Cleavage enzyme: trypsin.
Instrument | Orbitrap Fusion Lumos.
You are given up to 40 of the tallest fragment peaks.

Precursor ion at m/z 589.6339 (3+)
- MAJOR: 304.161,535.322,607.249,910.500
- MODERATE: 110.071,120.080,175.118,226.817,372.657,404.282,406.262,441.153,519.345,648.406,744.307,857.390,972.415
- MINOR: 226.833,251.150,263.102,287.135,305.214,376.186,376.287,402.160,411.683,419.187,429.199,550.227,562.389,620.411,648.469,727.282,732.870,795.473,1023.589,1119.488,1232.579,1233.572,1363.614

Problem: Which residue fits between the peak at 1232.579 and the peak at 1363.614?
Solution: The residue matching the gap of 131.035 is methionine (M), residue mass 131.040.

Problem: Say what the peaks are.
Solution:
110.071 immonium H
120.080 immonium F
175.118 y1
251.150 internal LH
263.102 internal FD
287.135 y2-NH3
304.161 y2
305.214 intact tag
372.657 y6++
376.186 internal LFD
376.287 a1
402.160 y3-NH3
404.282 b1
419.187 y3
429.199 y7++
441.153 internal HGMD
535.322 b2
550.227 y4
607.249 y5
620.411 a3
648.406 b3
727.282 y6-NH3
744.307 y6
795.473 b4
857.390 y7
910.500 b5
972.415 y8
1023.589 b6
1119.488 y9
1232.579 y10
1233.572 y10 iso1
1363.614 y11

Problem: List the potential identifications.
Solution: [+304.2071]-VMLFDLHGMDER
Chance of being right: 0.99

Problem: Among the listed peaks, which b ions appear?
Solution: b1, b2, b3, b4, b5 and b6.

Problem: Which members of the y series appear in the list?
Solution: y1, y2, y3, y4, y5, y6, y7, y8, y9, y10 and y11.

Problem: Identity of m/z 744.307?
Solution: m/z 744.307 is y6: the last 6 residues (HGMDER), charge 1+.

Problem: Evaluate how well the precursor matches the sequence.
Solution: Referenced to the computed m/z of 589.6345, the error is -1.0 ppm.